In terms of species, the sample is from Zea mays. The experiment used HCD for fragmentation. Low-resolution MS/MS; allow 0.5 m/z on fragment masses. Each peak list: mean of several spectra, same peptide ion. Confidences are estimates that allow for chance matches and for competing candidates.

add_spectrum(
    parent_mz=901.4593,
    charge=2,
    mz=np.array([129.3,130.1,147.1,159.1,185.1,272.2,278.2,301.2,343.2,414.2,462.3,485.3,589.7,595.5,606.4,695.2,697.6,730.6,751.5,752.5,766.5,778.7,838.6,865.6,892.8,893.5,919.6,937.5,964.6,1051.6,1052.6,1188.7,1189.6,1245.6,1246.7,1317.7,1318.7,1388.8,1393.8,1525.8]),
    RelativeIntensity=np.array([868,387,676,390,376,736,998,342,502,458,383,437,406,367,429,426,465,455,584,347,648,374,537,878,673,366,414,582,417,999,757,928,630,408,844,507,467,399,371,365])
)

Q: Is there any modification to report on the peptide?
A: None.

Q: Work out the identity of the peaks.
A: 1051.6 is y11, 278.2 is y2, 1188.7 is y12, 865.6 is y9, 1052.6 is y11 iso1, 272.2 is b3, 147.1 is y1, 892.8 is p-H2O 2+, 1189.6 is y12 iso1, 751.5 is b8, 937.5 is b10, 838.6 is b9, 1317.7 is y13, 343.2 is b4, 1318.7 is y13 iso1, 414.2 is b5, 730.6 is y15 2+, 485.3 is b6, 606.4 is y6, 695.2 is y14 2+, 964.6 is y10, 1388.8 is y14, 159.1 is b2, 462.3 is y4, 778.7 is y8, 752.5 is b8 iso1

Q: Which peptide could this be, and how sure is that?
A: SALAAAEHSVSTAGSAIMK (very strong)

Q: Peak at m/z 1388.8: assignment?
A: The peak at m/z 1388.8 comes from y14, that is, the last 14 residues (AEHSVSTAGSAIMK), charge 1+.

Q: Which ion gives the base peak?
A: The signal at m/z 1051.6 corresponds to y11, namely the last 11 residues (SVSTAGSAIMK), charge 1+.

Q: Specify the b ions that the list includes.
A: b2, b3, b4, b5, b6, b8, b9 and b10.

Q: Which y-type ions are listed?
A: y1, y2, y4, y6, y8, y9, y10, y11, y12, y13, y14 and y15.